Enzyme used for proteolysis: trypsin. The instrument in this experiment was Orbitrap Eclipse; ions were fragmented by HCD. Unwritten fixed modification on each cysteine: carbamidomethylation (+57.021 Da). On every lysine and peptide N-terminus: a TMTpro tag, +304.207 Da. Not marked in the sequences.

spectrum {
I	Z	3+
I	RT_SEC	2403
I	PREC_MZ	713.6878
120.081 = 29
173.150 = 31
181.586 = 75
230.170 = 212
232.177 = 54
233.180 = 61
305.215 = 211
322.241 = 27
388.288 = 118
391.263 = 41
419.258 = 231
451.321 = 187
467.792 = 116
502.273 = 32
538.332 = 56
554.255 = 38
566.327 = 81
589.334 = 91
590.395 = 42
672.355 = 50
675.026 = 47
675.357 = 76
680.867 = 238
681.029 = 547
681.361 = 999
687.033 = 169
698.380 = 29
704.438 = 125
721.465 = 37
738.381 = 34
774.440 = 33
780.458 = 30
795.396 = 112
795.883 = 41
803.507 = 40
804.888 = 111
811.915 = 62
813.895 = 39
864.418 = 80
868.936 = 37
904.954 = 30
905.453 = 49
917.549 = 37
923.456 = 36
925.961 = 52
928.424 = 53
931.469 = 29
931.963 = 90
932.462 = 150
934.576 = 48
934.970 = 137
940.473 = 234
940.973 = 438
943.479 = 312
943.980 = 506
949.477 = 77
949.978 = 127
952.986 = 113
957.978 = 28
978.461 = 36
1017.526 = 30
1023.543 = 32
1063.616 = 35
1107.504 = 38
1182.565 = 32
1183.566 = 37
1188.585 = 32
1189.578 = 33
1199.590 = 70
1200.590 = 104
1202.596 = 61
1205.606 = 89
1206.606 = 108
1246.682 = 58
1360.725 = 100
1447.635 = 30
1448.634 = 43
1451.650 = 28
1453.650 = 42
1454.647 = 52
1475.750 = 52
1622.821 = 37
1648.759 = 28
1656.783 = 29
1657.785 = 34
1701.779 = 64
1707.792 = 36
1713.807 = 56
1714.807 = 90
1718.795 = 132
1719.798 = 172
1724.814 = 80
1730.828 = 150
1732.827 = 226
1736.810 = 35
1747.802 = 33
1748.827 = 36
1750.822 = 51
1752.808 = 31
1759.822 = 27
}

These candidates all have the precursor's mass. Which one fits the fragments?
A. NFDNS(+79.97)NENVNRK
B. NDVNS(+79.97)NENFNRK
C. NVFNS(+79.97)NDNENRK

Which one? A, NFDNS(+79.97)NENVNRK. Per candidate, the matched b and y ions number 9 for A, 3 for B and 3 for C.

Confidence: 0.99
Peak annotations: 120.081 [F immonium] | 305.215 [intact tag] | 391.263 [a1] | 419.258 [b1] | 451.321 [y1] | 467.792 [y5^2+] | 538.332 [a2] | 566.327 [b2] | 589.334 [y7^2+] | 590.395 [y2-NH3] | 680.867 [y9-H3PO4^2+] | 681.029 [precursor-H3PO4^3+] | 681.361 [precursor-H3PO4^3+ isotope] | 704.438 [y3-NH3] | 721.465 [y3] | 738.381 [y10-H3PO4^2+] | 795.396 [b4] | 795.883 [b11-H3PO4^2+] | 803.507 [y4-NH3] | 811.915 [y11-H3PO4^2+] | 864.418 [b5-H3PO4] | 917.549 [y5-NH3] | 934.576 [y5] | 978.461 [b6-H3PO4] | 1063.616 [y6] | 1107.504 [b7-H3PO4] | 1246.682 [y8-H3PO4] | 1360.725 [y9-H3PO4] | 1475.750 [y10-H3PO4] | 1622.821 [y11-H3PO4]